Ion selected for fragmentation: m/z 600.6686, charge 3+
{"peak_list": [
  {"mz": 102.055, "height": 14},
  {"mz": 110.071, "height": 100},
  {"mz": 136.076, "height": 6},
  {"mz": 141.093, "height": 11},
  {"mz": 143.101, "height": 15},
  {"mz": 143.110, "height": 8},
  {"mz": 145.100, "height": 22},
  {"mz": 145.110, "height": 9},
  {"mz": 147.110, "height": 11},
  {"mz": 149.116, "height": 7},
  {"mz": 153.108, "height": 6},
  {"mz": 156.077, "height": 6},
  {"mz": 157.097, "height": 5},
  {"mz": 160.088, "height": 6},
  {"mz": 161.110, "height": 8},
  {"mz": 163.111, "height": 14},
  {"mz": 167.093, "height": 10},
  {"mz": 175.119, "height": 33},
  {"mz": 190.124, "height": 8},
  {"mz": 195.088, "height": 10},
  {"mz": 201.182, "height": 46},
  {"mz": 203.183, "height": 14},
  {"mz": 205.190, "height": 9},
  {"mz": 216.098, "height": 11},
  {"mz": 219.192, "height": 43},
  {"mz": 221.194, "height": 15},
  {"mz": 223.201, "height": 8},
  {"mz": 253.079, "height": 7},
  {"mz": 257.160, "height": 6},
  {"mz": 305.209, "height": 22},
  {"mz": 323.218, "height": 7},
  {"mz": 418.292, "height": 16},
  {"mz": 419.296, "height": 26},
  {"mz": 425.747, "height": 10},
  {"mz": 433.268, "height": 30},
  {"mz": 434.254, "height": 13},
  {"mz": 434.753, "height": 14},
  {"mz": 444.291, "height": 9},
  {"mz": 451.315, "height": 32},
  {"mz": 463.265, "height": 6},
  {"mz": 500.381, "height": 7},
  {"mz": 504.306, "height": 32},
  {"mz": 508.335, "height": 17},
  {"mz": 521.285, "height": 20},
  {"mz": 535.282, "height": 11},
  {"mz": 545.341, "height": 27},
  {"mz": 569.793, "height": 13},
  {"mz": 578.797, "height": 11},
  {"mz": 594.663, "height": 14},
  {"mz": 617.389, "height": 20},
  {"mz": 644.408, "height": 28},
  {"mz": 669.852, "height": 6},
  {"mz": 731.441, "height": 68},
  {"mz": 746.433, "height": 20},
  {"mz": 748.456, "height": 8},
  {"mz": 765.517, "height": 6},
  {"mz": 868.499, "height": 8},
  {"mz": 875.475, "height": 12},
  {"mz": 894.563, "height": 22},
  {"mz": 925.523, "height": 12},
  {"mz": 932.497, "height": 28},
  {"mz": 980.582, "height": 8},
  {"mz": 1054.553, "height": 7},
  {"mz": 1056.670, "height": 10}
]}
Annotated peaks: 102.055 imm E | 110.071 imm H | 167.093 internal-GH-28 | 175.119 y1 | 195.088 internal-GH | 257.160 y2-17 | 425.747 y8-18^2 | 433.268 b1 | 434.753 y8^2 | 444.291 y4 | 463.265 y9^2 | 504.306 b2 | 535.282 b7^2 | 545.341 y5 | 569.793 b8-18^2 | 578.797 b8^2 | 594.663 p-18^3 | 617.389 b3 | 644.408 y6 | 669.852 b10-18^2 | 731.441 y7 | 746.433 b4 | 868.499 y8 | 875.475 b5 | 925.523 y9 | 932.497 b6 | 1054.553 y10
Best hit: (itraq8)-QALEEGHSVTAVVR
Probability: 0.99
PTMs: an iTRAQ 8-plex tag on the N-terminus; Formula: C70[13C]7H130N23[15N]O25; Precursor mass error: -0.2 ppm; Backbone bonds with an ion: 11 of 13; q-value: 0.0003; Protein match: Putative flavin reductase (NADPH)-like isoform X1 (C7M84_016822, A0A3R7PFX0); Species: Penaeus vannamei; Measured neutral mass: 1798.984 Da

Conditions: Taxon: Penaeus vannamei. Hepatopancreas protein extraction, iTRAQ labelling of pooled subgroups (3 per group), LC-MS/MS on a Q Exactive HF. Sample details: material: hepatopancreas; treatment: white spot syndrome virus infection; time: 12 h post infection. Protease: trypsin. Note that the instrument was Q Exactive HF.